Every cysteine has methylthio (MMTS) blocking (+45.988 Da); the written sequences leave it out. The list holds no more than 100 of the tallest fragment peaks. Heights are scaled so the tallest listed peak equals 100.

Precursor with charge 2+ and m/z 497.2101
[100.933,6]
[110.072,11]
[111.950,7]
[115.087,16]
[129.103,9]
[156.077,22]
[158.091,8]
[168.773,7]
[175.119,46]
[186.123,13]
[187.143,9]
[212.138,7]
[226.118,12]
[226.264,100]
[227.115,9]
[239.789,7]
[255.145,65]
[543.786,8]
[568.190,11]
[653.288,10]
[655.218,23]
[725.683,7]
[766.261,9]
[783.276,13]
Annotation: 175.119 y1, 655.218 y5, 783.276 y6, 568.190 y4, 766.261 y6-NH3, 158.091 y1-NH3
Possible identities:
* IPQSCEDR, 0.99
Calculated monoisotopic mass: 992.4056 Da; Explained intensity: 25%; Protein's organism: Homo sapiens; Precursor neutral mass: 992.406 Da; Order not shown by the fragments: I1-P2, C5-D7

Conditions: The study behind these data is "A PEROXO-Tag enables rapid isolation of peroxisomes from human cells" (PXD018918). The material is from Homo sapiens. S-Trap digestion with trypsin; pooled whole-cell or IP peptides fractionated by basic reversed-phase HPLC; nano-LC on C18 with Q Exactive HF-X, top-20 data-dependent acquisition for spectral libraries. Sample details: strain: HEK293T; material: whole-cell lysate; extract: none (whole-cell digest); pool: Control-PEROXO and HA-PEROXO cells combined, high pH fractionated. Digestion enzyme: trypsin. The peptides were measured on Q Exactive HF-X.